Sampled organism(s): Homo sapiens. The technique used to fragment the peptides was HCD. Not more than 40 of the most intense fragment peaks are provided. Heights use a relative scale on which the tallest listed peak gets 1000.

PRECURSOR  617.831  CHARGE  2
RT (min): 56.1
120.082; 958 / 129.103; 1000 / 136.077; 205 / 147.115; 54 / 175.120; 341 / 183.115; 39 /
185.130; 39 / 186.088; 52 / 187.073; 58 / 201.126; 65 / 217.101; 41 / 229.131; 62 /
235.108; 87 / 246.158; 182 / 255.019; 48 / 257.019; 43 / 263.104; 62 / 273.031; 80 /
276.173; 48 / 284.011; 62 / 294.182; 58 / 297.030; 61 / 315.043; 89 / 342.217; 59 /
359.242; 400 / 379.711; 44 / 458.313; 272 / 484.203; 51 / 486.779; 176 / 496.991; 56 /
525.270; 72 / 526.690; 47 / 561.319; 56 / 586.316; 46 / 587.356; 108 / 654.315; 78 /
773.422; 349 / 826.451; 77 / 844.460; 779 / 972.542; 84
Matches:
1. DFKAGEEVLAR (0.99)
Modifications: none
Molecular formula: C54H87N15O18
Calculated monoisotopic mass: 1233.6354 Da
Explained intensity: 65%
Backbone bonds with an ion: 8 of 10
From protein: PHD finger protein 20-like protein 1 (PHF20L1, A8MW92)
Protein positions: 86-96
Protein's organism: Homo sapiens
Neutral mass: 1233.647 Da
Peaks accounted for: 175.120 is y1 +R | 246.158 is y2 +A | 359.242 is y3 +L | 458.313 is y4 +V | 587.356 is y5 +E | 294.182 is y5^2 | 773.422 is y7 +GE | 844.460 is y8 +A | 972.542 is y9 +K | 486.779 is y9^2 | 263.104 is b2 +DF | 229.131 is y2-17 | 342.217 is y3-17 | 826.451 is y8-18 | 235.108 is a2 | 185.130 is int(LA) | 187.073 is int(GE) | 276.173 is int(FK) | 120.082 is immonium F